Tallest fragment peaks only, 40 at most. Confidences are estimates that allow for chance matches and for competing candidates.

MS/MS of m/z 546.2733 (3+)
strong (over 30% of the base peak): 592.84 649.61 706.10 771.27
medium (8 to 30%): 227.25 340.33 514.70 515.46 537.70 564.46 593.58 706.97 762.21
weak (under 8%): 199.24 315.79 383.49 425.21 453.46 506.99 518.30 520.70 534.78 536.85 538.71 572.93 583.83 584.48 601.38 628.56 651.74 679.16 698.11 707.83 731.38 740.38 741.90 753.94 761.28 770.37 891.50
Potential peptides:
1. PELIGVHC(cam)THGFNR | confident, 99%
PTMs: carbamidomethylation on C8 | Chemical formula: C71H109N23O20S | Precursor error: +2.5 ppm | Matched intensity: 59% | Backbone bonds with an ion: 10 of 13 | Protein match: mRNA-capping enzyme (RNGTT, O60942) | Protein positions: 119-132 | Organism: Homo sapiens | Precursor neutral mass: 1635.798 Da
What each peak is: y(12)++ = 706.10, y(11)++ = 649.61, y(10)++ = 592.84, y(8)++ = 514.70, b(2) = 227.25, b(3) = 340.33, y(9)++ = 564.46, y(6) = 731.38, b(11)++ = 601.38, b(10)++ = 572.93, y(7) = 891.50, b(4) = 453.46, a(2) = 199.24, y(5)++ = 315.79

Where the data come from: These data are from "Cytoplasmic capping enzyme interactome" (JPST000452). The sample analysed here came from Homo sapiens. The sample: treatment: bait BirA-cytoplasmic capping enzyme fusion. The proteins had been digested by trypsin. Measurements were performed with LTQ Orbitrap Elite as the instrument. Fragment masses are of low resolution, good to about 0.5 m/z.